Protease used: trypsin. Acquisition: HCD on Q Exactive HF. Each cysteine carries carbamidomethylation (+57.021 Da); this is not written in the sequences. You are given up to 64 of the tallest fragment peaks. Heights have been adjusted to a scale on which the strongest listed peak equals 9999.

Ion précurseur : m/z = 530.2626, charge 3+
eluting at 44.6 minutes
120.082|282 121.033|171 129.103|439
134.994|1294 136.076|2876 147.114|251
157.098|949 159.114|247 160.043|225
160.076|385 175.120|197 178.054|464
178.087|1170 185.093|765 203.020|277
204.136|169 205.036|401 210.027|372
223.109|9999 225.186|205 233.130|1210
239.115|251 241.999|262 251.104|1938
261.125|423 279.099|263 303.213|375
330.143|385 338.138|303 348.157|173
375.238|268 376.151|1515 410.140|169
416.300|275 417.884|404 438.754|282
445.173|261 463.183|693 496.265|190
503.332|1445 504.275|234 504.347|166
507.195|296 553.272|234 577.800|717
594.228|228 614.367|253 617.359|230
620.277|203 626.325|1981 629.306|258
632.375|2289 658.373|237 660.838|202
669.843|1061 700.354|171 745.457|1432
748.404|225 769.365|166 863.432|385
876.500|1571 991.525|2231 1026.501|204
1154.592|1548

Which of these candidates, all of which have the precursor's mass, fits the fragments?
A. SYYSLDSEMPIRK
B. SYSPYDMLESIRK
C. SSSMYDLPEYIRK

B, which is SYSPYDMLESIRK. Matches among the b and y ions: 5 for A, 16 for B and 3 for C.

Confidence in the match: very strong, 99%
Peak labels:
223.109: a_2
136.076: imm(Y)
632.375: y_5
991.525: y_8
626.325: y_10²⁺
251.104: b_2
876.500: y_7
1154.592: y_9
376.151: int(PYD)
503.332: y_4
745.457: y_6
233.130: int(PY-CO)
669.843: y_11²⁺
157.098: int(SP-CO)
185.093: int(SP)
577.800: y_9²⁺
463.183: int(SPYD)
129.103: y_1-H2O
261.125: int(PY)
417.884: y_10³⁺
330.143: int(YSP-H2O)
303.213: y_2
338.138: b_3
507.195: int(PYDM)
438.754: y_7²⁺
416.300: y_3
279.099: int(YD)
614.367: y_5-H2O
147.114: y_1
620.277: int(PYDML)
660.838: y_11-H2O²⁺
496.265: y_8²⁺
348.157: int(YSP)
410.140: int(YDM)